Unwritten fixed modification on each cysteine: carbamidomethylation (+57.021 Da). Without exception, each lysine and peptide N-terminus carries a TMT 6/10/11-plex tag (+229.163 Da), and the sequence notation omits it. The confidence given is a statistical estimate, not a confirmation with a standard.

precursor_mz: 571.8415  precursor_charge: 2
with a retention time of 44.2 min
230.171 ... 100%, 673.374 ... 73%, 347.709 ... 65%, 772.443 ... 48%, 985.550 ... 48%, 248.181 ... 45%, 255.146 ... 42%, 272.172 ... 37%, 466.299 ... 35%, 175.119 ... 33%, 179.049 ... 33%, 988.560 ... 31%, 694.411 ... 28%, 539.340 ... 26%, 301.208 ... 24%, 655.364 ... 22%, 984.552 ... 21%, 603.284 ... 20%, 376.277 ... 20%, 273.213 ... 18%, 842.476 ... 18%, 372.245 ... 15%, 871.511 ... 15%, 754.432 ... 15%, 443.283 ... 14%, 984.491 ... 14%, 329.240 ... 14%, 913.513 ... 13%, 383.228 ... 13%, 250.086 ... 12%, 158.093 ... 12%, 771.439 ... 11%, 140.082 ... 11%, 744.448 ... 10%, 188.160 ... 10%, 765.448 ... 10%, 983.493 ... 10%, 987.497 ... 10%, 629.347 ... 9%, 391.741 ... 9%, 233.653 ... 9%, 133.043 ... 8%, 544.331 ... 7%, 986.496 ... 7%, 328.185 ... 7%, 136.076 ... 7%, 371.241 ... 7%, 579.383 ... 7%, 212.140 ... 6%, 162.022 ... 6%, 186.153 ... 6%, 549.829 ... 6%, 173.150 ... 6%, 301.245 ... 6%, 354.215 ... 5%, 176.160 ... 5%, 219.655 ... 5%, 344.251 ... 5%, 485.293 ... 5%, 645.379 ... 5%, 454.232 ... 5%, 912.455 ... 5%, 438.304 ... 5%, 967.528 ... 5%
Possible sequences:
1. AAAETVVPR (confidence 0.99)
Modifications: only the fixed ones | Molecular formula: C47[13C]4H88N13[15N]O15 | Intensity explained: 46% | Bond coverage: 7 of 8 | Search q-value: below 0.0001 | Residues whose order the peaks leave open: E4-T5
Identified fragments: [(175.119, "y1"), (272.172, "y2"), (371.241, "y3"), (771.439, "y7"), (842.476, "y8"), (301.208, "b1"), (372.245, "b2"), (443.283, "b3"), (673.374, "b5"), (772.443, "b6"), (871.511, "b7"), (158.093, "y1-NH3"), (255.146, "y2-NH3"), (354.215, "y3-NH3"), (655.364, "b5-H2O"), (754.432, "b6-H2O"), (273.213, "a1"), (344.251, "a2"), (645.379, "a5"), (744.448, "a6"), (230.171, "whole tag")]

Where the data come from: The sample is from Mus musculus. Sample details: material: spinal cord, Triton X-100 insoluble fraction; extract: 0.5% Triton X-100 insoluble fraction. Protease: trypsin. Acquired on Orbitrap Fusion Lumos.